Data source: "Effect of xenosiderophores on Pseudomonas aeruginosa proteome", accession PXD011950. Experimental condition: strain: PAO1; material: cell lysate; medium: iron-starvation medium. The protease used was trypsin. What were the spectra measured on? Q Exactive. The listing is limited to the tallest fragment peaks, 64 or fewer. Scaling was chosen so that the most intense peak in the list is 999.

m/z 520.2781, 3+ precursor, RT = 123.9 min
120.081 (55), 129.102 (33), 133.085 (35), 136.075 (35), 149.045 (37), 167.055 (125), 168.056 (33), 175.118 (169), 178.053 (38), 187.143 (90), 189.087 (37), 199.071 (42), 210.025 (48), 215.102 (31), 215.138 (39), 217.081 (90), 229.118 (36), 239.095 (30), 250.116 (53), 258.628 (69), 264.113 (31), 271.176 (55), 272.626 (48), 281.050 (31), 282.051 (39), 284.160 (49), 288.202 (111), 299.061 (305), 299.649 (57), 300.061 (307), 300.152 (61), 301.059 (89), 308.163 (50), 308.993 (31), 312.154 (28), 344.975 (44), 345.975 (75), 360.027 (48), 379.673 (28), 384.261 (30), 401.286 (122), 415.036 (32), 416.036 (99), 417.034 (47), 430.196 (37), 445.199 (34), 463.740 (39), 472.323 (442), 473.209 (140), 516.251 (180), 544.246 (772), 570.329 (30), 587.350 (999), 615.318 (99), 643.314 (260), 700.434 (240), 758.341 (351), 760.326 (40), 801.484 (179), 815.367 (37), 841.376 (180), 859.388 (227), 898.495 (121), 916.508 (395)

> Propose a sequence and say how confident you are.
SRDNAVDTLDALLR
Certainty: almost certain, 99%

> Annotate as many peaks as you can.
175.118 = y1, 187.143 = int(TL-CO), 189.087 = int(DT-CO), 199.071 = int(DT-H2O), 215.102 = int(VD), 215.138 = int(TL), 217.081 = int(DT), 229.118 = int(LD), 264.113 = b5-NH3 2+, 271.176 = y2-NH3, 272.626 = b5 2+, 288.202 = y2, 300.152 = int(LDA), 379.673 = b7 2+, 384.261 = y3-NH3, 401.286 = y3, 430.196 = b8 2+, 472.323 = y4, 473.209 = b4, 516.251 = a5, 544.246 = b5, 570.329 = y5-NH3, 587.350 = y5, 615.318 = a6, 643.314 = b6, 700.434 = y6, 758.341 = b7, 801.484 = y7, 841.376 = b8-H2O, 859.388 = b8, 898.495 = y8-H2O, 916.508 = y8

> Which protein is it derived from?
Bifunctional protein PutA (putA, Q9I5F6), residues 66 to 79.

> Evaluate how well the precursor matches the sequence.
Error in ppm: +0.9 (calculated m/z 520.2776).

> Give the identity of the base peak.
You are looking at y5 at m/z 587.350, which corresponds to the last 5 residues (DALLR), charge 1+.

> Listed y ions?
y1, y2, y3, y4, y5, y6, y7 and y8.